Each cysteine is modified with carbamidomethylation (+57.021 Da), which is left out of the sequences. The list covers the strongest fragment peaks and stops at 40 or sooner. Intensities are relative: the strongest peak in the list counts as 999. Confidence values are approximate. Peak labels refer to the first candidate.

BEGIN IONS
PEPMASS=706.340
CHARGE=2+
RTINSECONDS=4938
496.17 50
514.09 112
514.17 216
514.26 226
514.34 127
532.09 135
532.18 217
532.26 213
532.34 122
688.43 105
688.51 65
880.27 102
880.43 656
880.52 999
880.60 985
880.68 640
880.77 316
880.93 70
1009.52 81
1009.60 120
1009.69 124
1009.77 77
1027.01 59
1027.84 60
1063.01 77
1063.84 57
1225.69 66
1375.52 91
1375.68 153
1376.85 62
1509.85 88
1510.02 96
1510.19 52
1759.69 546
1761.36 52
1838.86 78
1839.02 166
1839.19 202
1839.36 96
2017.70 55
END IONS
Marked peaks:
- y8, 880.52
- y9, 1009.69
- y11, 1225.69
- b5, 532.18
- b5-H2O, 514.26
Leading candidate: ADDTEPFSALAFK (more likely than not, 75%)
Neutral mass: 1410.665 Da

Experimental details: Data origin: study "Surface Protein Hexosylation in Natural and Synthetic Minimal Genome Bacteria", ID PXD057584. The study covers Mycoplasmoides genitalium G37 and Mycoplasma mycoides subsp. capri str. GM12. Conditions of this sample: strain: JCVI-Syn3A; material: membrane-enriched cell fraction; genotype: synthetic minimal genome; medium: SP4 medium with 3 mg/mL maltose; time: stationary phase; extract: trypsin/Lys-C digest, C18 cleanup. The peptides result from digestion with trypsin. Instrument = LTQ Orbitrap Velos Pro. Expect fragment mass errors of up to 0.5 m/z.